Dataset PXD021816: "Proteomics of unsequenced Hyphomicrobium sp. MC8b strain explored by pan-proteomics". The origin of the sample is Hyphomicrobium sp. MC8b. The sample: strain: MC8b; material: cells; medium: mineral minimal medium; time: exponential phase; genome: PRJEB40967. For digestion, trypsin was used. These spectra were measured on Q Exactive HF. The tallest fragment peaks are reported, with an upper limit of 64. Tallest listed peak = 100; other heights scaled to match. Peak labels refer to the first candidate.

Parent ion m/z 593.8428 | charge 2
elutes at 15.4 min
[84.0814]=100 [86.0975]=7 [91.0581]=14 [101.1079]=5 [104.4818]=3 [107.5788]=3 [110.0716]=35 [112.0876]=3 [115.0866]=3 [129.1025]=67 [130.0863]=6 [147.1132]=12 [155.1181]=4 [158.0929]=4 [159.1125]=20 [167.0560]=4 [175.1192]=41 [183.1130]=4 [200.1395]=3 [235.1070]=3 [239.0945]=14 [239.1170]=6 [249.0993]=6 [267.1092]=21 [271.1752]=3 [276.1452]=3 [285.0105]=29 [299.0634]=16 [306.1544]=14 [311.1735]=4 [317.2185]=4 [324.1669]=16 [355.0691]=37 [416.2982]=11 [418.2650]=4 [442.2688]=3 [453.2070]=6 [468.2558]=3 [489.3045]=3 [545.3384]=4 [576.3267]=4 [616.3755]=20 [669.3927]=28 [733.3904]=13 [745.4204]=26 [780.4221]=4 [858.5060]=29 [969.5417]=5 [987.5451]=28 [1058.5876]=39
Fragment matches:
y1 175.12
y3 416.30
y4 545.34
y5 616.38
y6 745.42
y7 858.51
y8 987.55
y9 1058.59
b2 200.14
b4 442.27
y1-17 158.09
y8-18 969.54
b2-17 183.11
b3-18 311.17
a1 101.11
imm(K-17) 84.08
imm(L/I) 86.10
imm(R-17) 112.09
Match: KAELEAEIKR
Match confidence: 0.99
Modifications: none; Precursor error: -0.6 ppm; Bond coverage: 8 of 9; From protein: Valine--tRNA ligase (valS, N0BBP4); Observed mass: 1185.671 Da; Order not fixed by the main ion series: I8-K9